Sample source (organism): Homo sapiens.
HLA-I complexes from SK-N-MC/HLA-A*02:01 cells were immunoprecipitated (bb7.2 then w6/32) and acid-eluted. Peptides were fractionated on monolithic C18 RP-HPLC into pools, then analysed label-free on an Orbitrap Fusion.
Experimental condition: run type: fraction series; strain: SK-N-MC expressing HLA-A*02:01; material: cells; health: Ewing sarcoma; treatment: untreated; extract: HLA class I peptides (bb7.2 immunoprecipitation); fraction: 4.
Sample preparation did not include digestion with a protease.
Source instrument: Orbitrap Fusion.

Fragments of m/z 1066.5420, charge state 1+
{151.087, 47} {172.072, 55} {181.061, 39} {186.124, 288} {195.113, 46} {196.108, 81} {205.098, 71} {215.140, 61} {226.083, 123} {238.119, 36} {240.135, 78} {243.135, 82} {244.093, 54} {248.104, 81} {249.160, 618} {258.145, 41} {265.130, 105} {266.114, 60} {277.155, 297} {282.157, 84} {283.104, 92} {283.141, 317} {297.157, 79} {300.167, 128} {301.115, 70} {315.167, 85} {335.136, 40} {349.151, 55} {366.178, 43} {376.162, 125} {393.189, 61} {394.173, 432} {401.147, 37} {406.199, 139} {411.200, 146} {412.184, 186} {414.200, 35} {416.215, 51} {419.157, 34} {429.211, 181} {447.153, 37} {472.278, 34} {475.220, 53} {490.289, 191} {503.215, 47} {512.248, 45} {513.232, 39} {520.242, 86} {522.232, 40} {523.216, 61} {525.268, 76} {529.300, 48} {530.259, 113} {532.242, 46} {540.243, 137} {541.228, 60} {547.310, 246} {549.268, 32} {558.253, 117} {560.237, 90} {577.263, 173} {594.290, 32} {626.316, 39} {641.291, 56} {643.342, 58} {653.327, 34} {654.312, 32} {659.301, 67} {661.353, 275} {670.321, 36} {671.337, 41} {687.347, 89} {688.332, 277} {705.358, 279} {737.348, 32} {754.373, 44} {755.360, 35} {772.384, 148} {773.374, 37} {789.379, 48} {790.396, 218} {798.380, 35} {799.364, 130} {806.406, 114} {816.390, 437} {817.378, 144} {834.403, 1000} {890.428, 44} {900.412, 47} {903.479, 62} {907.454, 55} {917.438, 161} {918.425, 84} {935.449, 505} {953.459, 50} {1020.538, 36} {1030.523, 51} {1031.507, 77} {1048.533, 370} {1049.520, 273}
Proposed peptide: YLENGKETL - 99%
Modifications: none; Chemical formula: C47H75N11O17; Theoretical neutral mass: 1065.5342 Da; Share of listed intensity explained: 67%; Bond coverage: 8 of 8; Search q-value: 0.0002; Neutral mass: 1065.535 Da
Annotated peaks: 172.072 int. NG, 186.124 int. GK, 215.140 y2-18, 226.083 int. EN-18, 240.135 int. KE-18, 243.135 int. LE, 244.093 int. EN, 249.160 a2, 258.145 int. KE, 277.155 b2, 283.104 int. ENG-18, 297.157 int. GKE-18, 300.167 int. NGK, 301.115 int. ENG, 315.167 int. GKE, 406.199 b3, 414.200 int. LENG, 416.215 int. GKET, 429.211 int. ENGK, 472.278 y4-18, 490.289 y4, 503.215 b4-17, 520.242 b4, 529.300 y5-18, 547.310 y5, 549.268 a5, 560.237 b5-17, 577.263 b5, 643.342 y6-18, 661.353 y6, 687.347 b6-18, 688.332 b6-17, 705.358 b6, 772.384 y7-18, 773.374 y7-17, 790.396 y7, 806.406 a7, 816.390 b7-18, 817.378 b7-17, 834.403 b7, 903.479 y8, 907.454 a8, 917.438 b8-18, 918.425 b8-17, 935.449 b8, 1048.533 precursor-18, 1049.520 precursor-17